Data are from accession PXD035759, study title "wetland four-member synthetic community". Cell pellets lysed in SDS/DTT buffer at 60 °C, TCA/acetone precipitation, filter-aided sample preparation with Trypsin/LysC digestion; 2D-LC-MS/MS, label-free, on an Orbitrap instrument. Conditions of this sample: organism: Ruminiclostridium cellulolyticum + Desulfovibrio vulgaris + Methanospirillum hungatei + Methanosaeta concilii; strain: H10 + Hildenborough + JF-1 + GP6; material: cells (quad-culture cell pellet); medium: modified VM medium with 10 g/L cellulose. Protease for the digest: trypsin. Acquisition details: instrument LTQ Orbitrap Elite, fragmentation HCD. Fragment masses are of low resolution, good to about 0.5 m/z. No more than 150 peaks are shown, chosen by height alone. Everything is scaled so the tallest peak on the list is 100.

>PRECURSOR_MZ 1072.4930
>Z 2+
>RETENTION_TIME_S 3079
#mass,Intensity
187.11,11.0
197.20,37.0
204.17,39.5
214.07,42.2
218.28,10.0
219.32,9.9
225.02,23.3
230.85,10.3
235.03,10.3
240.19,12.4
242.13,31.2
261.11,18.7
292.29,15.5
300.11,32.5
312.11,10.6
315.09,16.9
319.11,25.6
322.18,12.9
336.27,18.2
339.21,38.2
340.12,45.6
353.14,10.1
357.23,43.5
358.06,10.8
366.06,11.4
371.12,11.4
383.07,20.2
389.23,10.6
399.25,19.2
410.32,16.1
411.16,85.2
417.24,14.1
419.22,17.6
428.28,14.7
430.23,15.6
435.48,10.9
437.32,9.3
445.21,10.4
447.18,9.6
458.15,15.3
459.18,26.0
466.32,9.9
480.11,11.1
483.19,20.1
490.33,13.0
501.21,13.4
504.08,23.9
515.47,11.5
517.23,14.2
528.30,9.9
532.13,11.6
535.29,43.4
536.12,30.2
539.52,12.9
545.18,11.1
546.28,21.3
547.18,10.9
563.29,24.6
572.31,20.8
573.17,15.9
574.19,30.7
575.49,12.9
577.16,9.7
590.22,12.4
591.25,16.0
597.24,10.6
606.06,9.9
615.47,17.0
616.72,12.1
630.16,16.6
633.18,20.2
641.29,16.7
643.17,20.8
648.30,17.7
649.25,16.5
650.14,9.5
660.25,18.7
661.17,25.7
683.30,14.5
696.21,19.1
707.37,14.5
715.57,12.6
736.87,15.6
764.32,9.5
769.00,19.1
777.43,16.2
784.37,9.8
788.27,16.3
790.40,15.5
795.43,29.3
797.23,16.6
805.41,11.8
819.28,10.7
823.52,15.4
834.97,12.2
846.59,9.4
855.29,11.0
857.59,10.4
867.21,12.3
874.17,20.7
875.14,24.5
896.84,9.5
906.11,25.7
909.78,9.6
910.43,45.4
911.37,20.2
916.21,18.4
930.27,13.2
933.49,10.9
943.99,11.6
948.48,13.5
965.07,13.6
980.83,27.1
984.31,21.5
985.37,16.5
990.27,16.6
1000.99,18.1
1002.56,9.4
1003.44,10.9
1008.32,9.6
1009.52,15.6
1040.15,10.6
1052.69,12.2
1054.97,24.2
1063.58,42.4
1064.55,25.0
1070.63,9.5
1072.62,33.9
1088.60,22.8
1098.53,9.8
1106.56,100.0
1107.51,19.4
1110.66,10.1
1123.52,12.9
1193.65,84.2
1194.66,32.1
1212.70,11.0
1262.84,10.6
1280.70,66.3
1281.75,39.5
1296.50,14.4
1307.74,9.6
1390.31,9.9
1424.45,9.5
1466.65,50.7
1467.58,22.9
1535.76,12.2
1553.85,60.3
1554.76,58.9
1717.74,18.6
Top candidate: QLDAYSWSSPVDFLSEDGK
Reliability: 0.99
PTMs: none
Mass error: -1.5 ppm
Bond coverage: 15 of 18
Protein: Pyrrolo-quinoline quinone (Ccel_2464, B8I628)
Protein positions: 529-547
Ion assignments: 1106.56 y10+; 411.16 b4-NH3+; 1193.65 y11+; 1280.70 y12+; 1553.85 y14+; 1554.76 y14+ 13C; 1466.65 y13+; 340.12 b3-NH3+; 910.43 y8+; 357.23 b3+; 535.29 y5+; 1063.58 precursor-H2O++; 214.07 a2+; 1281.75 y12+ 13C; 204.17 y2+; 339.21 b3-H2O+; 1194.66 y11+ 13C; 242.13 b2+; 795.43 y7+; 319.11 y3+; 563.29 a5+; 1467.58 y13+ 13C; 1088.60 y10-H2O+; 911.37 y8+ 13C; 1107.51 y10+ 13C; 660.25 b6-H2O+; 648.30 y6+; 777.43 y7-H2O+ or y14++; 410.32 b4-H2O+; 591.25 b5+; 430.23 y4-H2O+; 1009.52 y9+; 428.28 b4+; 517.23 y5-H2O+; 1535.76 y14-H2O+; 187.11 y2-NH3+; 933.49 b8-H2O+; 358.06 b3+ 13C